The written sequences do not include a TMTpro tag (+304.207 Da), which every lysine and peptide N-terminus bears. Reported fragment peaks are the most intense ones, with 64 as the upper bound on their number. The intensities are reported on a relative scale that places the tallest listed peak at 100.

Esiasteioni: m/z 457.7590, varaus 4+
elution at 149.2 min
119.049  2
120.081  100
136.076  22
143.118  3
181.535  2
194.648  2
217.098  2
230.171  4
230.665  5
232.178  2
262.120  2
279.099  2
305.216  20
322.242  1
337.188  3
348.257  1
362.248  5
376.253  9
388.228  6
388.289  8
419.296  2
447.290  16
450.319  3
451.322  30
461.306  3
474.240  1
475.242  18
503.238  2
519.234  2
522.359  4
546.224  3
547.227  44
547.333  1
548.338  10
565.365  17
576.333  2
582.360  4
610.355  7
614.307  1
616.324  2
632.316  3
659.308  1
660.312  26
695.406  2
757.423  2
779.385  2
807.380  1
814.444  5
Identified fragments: 120.081 immonium F, 136.076 immonium Y, 279.099 int YD, 305.216 cleaved tag, 348.257 a1, 376.253 b1, 419.296 a2, 447.290 b2, 451.322 y1, 522.359 y2, 582.360 a3, 610.355 b3, 757.423 b4, 814.444 b5
Plausible peptides:
#1 AAYFGIYDTAK, confident
Formula: C74[13C]14H132N14[15N]4O23 | Error: +0.3 ppm | Backbone bonds with an ion: 7 of 10 | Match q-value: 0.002 | Source protein: ADP/ATP translocase 2 (Slc25a5, P51881)

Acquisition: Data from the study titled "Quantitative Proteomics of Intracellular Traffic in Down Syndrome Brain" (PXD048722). Sample species: Mus musculus. Experimental condition: strain: Ts65Dn x B6C3F1 offspring; material: cerebral cortex synaptic fraction; extract: Triton-insoluble synaptic fraction. Proteins were cut into peptides with trypsin. Tandem mass spectra were obtained on Orbitrap Fusion.